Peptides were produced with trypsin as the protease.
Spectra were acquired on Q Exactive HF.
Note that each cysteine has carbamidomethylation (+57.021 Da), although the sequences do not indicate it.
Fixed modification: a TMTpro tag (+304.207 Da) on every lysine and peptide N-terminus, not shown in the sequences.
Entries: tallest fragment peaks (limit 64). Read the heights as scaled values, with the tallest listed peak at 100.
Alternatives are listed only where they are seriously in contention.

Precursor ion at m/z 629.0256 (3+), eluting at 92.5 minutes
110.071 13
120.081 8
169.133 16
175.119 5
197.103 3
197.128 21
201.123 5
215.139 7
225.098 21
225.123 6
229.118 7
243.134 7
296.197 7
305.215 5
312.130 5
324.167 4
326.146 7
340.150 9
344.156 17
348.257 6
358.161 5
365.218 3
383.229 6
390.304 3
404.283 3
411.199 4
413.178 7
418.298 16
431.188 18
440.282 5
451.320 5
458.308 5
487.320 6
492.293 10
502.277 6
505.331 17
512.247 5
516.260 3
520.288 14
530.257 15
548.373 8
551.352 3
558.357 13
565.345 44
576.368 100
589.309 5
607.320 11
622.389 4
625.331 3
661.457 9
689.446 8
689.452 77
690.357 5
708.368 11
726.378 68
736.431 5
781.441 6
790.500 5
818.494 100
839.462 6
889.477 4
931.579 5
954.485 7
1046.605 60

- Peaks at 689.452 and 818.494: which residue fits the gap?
  The spacing of 129.042 matches glutamate (E), whose residue mass is 129.043.

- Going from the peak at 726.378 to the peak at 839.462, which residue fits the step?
  Here the gap is 113.084, a match for leucine or isoleucine (L/I) with its residue mass of 113.084.

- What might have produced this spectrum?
  LSAIEIDIPVVSHST, secure, 99%

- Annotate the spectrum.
  110.071 → immonium H
169.133 → PV-CO internal
197.103 → SH-CO internal
197.128 → PV internal
201.123 → ID-CO internal
215.139 → IE-CO internal
225.098 → SH internal
225.123 → IE-H2O internal
229.118 → ID internal
243.134 → IE internal
296.197 → PVV internal
305.215 → cleaved tag
312.130 → SHS internal
324.167 → VSH internal
326.146 → y3-H2O
340.150 → EID-H2O internal
344.156 → y3
358.161 → EID internal
383.229 → PVVS internal
390.304 → a1
411.199 → VSHS internal
413.178 → y4-H2O
418.298 → b1
431.188 → y4
487.320 → b2-H2O
505.331 → b2
512.247 → y5-H2O
520.288 → PVVSH internal
530.257 → y5
548.373 → a3
558.357 → b3-H2O
576.368 → b3
607.320 → PVVSHS internal
661.457 → a4
689.452 → b4
708.368 → y7-H2O
726.378 → y7
790.500 → a5
818.494 → b5
839.462 → y8
931.579 → b6
954.485 → y9
1046.605 → b7

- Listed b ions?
  b1, b2, b3, b4, b5, b6 and b7.

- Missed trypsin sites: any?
  No missed sites.

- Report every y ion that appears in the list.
  y3, y4, y5, y7, y8 and y9.